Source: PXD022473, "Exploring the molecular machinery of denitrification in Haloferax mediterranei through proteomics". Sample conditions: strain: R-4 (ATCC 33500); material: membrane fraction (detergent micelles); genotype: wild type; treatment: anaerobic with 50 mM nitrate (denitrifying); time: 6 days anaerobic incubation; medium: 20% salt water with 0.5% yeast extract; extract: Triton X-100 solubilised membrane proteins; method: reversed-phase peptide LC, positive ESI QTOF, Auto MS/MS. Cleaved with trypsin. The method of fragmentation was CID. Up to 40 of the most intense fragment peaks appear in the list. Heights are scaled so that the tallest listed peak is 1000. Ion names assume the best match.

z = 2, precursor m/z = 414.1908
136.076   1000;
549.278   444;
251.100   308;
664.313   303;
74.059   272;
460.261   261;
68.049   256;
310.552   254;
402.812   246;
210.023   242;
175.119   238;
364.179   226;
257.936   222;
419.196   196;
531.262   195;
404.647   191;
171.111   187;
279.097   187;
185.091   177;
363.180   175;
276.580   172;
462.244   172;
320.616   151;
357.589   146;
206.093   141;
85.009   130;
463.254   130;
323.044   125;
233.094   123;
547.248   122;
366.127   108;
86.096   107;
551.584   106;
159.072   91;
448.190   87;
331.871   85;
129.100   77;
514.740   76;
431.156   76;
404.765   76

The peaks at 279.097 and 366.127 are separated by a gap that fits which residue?
The interval measures 87.030 and matches serine (S), residue mass 87.032.

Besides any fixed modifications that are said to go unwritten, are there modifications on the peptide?
Modifications to report: none.

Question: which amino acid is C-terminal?
It is arginine (R).

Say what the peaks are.
136.076 immonium Y, 175.119 y1, 251.100 a2, 279.097 b2, 363.180 y3, 366.127 b3, 462.244 y4, 531.262 y5-H2O, 549.278 y5, 664.313 y6

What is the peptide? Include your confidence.
  YDSVMGR - firm

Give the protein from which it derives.
glyceraldehyde-3-phosphate dehydrogenase (NAD(P)(+)) (phosphorylating) (gapA, I3R1S2), residues 63 to 69.

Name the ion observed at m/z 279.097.
The signal at m/z 279.097 is annotated b2: the first 2 residues (YD), charge 1+.

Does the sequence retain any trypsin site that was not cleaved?
There are none.